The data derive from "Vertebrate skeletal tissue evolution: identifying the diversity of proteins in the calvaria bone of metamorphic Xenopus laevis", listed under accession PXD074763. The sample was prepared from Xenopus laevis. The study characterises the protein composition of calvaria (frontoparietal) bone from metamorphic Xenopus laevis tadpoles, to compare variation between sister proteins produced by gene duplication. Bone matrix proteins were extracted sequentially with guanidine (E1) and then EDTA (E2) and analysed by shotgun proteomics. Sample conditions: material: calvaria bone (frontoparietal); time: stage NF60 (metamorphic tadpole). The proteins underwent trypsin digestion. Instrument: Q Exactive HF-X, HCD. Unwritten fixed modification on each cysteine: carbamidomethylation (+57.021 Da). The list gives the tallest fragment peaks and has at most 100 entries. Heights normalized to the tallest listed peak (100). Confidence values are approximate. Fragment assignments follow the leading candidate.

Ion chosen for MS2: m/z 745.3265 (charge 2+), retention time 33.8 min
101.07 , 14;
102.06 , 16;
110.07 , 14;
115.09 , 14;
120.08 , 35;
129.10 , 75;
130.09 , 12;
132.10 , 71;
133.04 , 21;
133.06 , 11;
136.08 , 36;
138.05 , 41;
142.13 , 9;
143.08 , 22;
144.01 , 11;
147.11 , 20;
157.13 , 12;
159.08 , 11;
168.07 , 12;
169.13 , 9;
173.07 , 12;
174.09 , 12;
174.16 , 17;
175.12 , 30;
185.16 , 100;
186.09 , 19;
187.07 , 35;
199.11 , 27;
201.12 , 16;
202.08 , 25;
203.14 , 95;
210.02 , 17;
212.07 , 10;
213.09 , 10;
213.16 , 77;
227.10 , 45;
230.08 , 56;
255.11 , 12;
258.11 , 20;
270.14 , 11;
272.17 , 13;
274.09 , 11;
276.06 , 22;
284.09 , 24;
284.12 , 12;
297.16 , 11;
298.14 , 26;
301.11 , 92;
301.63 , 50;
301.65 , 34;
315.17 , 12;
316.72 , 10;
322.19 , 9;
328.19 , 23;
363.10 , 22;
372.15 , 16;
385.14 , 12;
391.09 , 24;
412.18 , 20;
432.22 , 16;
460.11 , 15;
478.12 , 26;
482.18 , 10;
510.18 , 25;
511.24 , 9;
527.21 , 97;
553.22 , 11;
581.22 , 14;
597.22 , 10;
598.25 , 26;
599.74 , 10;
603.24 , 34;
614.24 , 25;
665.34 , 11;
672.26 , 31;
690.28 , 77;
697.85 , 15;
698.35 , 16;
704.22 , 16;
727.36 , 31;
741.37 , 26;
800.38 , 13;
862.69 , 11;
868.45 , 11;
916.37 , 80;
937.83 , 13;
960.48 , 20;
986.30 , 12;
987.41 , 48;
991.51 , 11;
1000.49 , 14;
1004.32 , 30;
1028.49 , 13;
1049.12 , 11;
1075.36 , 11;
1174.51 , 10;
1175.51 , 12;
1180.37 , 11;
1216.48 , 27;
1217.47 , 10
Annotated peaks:
  132.10 y1+ +L
  203.14 y2+ +A
  800.38 y8+
  213.16 b2+ +IV
  328.19 b3+ +D
  603.24 b5+ +CD
  690.28 b6+ +S
  916.37 b8+ +PE
  987.41 b9+ +A
  1216.48 b11+ +ND
  672.26 b6-H2O+
  185.16 a2+
  258.11 internal-DAA
  298.14 internal-PEA
  301.11 internal-AND
  363.10 internal-CDS
  372.15 internal-ANDA
  391.09 internal-DCD
  412.18 internal-PEAN
  478.12 internal-DCDS
  527.21 internal-PEAND
  598.25 internal-PEANDA
  102.06 imm E
  133.04 imm C(cam)
Plausible peptides:
* IVDCDSPEANDAAL: 99%
Modified residues: only the fixed ones | Molecular formula: C60H96N16O26S | Precursor mass error: -1.2 ppm | Cleavages seen: 9 of 13 | Observed mass: 1488.638 Da | Specificity: one end was not made by the enzyme | Residues the ladder does not order: I1-V2, C4-D5, P7-E8, N10-D11